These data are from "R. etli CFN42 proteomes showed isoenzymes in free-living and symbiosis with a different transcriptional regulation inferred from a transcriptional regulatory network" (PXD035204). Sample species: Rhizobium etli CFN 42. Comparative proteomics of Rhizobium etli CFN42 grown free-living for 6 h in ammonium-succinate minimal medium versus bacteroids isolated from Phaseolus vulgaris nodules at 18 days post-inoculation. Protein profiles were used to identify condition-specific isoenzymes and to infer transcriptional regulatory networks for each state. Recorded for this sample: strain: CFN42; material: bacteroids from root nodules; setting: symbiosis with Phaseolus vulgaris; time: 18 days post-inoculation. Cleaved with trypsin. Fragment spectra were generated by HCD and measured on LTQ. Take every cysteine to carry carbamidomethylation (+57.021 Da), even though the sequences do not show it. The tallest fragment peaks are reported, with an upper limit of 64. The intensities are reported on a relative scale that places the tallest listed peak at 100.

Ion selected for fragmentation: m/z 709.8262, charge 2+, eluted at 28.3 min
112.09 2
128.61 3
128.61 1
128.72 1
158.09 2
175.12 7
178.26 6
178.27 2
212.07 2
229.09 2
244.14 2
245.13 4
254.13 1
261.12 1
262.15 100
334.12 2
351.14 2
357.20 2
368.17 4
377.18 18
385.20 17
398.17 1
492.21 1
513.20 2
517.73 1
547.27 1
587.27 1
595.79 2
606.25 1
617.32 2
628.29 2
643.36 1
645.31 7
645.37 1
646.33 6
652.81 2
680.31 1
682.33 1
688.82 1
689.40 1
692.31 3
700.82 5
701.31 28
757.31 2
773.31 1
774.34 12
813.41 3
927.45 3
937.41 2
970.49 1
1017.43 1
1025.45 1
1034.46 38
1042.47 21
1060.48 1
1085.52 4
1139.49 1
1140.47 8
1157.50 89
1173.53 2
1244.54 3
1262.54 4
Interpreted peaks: [(175.12, "y1 +R"), (262.15, "y2 +S"), (377.18, "y3 +D"), (492.21, "y4 +D"), (606.25, "y5 +N"), (774.34, "y7 +PA"), (937.41, "y8 +Y"), (1034.46, "y9 +P"), (517.73, "y9++"), (595.79, "y10++ +R"), (652.81, "y11++ +N"), (229.09, "b2 +NN"), (385.20, "b3 +R"), (645.31, "b5 +PY"), (813.41, "b7 +PA"), (927.45, "b8 +N"), (1042.47, "b9 +D"), (1157.50, "b10 +D"), (1244.54, "b11 +S"), (158.09, "y1-NH3"), (244.14, "y2-H2O"), (245.13, "y2-NH3"), (757.31, "y7-NH3"), (1017.43, "y9-NH3"), (1173.53, "y10-NH3"), (587.27, "y10-NH3++"), (212.07, "b2-NH3"), (368.17, "b3-NH3"), (628.29, "b5-NH3"), (1025.45, "b9-NH3"), (1139.49, "b10-H2O"), (1140.47, "b10-NH3"), (357.20, "a3"), (617.32, "a5"), (700.82, "precursor-H2O++"), (701.31, "precursor-NH3++"), (261.12, "internal PY"), (398.17, "internal PAND"), (513.20, "internal PANDD"), (112.09, "R-NH3 immonium")]
Proposed sequence: NNRPYPANDDSR
ID confidence: 99%
PTMs: none | Elemental formula: C57H87N21O22 | Calculated monoisotopic mass: 1417.6335 Da | Precursor mass error: +3.1 ppm | Intensity explained: 90% | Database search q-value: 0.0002 | Protein match: DEAD-box ATP-dependent RNA helicase RhpA (rhlE1, Q2K7Z1) | Protein positions: 483-494 | Species: Rhizobium etli | Precursor neutral mass: 1417.638 Da